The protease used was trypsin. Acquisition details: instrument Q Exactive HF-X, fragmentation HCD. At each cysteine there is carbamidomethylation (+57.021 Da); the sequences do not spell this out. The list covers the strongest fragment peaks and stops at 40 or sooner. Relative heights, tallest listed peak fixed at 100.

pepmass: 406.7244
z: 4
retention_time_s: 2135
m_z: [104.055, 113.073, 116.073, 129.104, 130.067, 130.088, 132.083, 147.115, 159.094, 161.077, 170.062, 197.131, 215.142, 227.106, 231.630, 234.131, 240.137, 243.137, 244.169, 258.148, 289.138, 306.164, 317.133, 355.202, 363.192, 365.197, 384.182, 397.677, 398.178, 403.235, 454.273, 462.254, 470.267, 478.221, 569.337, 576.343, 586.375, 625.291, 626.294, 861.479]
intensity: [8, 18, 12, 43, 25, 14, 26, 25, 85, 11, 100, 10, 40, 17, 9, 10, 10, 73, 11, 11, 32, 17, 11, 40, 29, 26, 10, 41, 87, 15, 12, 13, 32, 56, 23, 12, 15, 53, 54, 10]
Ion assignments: 129.104: y1-H2O, 365.197: b4, 147.115: y1, 130.088: y1-NH3, 462.254: b5, 576.343: y5, 861.479: y8, 231.630: b5 2+, 104.055: imm(M)
Top candidate: VHGAPLGMDGIEATKK [high]
Modified residues: none | Monoisotopic mass: 1622.8450 Da | Mass error: +14.4 ppm | Intensity explained: 14% | Bond coverage: 5 of 15 | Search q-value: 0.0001 | Protein match: Transketolase (tkt, A0AAW8R8E8) | Measured neutral mass: 1622.868 Da